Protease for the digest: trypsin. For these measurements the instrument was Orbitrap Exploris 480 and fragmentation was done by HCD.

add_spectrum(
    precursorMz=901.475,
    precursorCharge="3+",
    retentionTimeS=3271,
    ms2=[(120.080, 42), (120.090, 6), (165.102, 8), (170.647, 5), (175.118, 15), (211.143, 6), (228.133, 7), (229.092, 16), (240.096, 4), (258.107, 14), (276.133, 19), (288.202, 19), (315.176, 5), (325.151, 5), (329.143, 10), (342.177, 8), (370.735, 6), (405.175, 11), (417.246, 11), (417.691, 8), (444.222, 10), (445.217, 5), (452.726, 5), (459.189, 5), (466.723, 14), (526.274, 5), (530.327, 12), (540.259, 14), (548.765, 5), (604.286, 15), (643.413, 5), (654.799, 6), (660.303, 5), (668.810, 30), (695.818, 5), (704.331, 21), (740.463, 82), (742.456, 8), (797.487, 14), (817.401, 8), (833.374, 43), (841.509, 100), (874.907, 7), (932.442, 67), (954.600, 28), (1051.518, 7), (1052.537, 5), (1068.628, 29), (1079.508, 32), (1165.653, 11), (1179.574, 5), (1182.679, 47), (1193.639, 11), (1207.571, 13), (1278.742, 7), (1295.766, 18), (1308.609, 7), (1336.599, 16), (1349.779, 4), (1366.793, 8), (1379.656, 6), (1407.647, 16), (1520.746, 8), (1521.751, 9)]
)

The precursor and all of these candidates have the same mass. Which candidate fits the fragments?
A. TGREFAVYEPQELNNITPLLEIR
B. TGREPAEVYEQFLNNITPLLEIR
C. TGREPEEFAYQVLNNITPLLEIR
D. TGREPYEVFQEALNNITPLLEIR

D
Matched ions (b and y): 18 for A, 18 for B, 20 for C and 28 for D.

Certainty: 99%
Identified fragments: 841.51 -> y7; 740.46 -> y6; 932.44 -> b8; 1182.68 -> y10; 833.37 -> b7; 120.08 -> immonium F; 1079.51 -> b9; 668.81 -> b11 2+; 1068.63 -> y9; 954.60 -> y8; 704.33 -> b6; 288.20 -> y2; 276.13 -> internal FQ; 1295.77 -> y11; 229.09 -> internal NN; 1407.65 -> b12; 1336.60 -> b11; 604.29 -> b10 2+; 175.12 -> y1; 258.11 -> internal QE; 466.72 -> b8 2+; 540.26 -> b9 2+; 1207.57 -> b10; 530.33 -> y4; 1165.65 -> y10-NH3; 405.18 -> internal FQE; 417.25 -> y3; 444.22 -> b4; 329.14 -> internal QEA; 1521.75 -> b13 isotope; 1366.79 -> y12; 1520.75 -> b13; 342.18 -> internal LNN; 1308.61 -> a11; 1051.52 -> a9; 874.91 -> b15 2+; 1278.74 -> y11-NH3; 228.13 -> internal LN; 1379.66 -> a12; 211.14 -> internal PL; 370.74 -> y6 2+; 315.18 -> b3; 643.41 -> y5; 660.30 -> b11-NH3 2+; 1179.57 -> a10; 695.82 -> b12-NH3 2+; 1349.78 -> y12-NH3; 240.10 -> internal QE-H2O